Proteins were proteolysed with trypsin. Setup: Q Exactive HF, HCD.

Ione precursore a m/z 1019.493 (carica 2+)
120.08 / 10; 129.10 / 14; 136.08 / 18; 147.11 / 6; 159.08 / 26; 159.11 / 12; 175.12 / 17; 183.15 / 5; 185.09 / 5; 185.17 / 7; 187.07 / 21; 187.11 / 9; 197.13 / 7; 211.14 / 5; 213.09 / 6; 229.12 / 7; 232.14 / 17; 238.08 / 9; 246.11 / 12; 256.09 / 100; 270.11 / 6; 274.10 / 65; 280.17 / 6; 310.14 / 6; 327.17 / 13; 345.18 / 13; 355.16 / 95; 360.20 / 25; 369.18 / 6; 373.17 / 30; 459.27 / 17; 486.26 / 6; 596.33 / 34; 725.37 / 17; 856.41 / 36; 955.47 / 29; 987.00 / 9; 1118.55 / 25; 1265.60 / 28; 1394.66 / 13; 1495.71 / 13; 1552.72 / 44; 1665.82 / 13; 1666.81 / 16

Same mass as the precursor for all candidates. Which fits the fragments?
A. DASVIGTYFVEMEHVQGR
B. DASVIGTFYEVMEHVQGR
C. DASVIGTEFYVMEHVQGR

DASVIGTEFYVMEHVQGR, candidate C. Tally of matched b and y ions: 15 for A, 16 for B and 18 for C.

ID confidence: 0.99
Assignments: 256.09 (b3-H2O), 355.16 (b4-H2O), 274.10 (b3), 1552.72 (y13), 856.41 (y7), 596.33 (y5), 373.17 (b4), 955.47 (y8), 1265.60 (y10), 159.08 (a2), 360.20 (y3), 1118.55 (y9), 187.07 (b2), 136.08 (imm. Y), 725.37 (y6), 459.27 (y4), 175.12 (y1), 232.14 (y2), 1394.66 (y11), 1665.82 (y14), 345.18 (a4), 1495.71 (y12), 159.11 (internal SV-CO), 246.11 (a3), 120.08 (imm. F), 187.11 (internal SV), 486.26 (b5)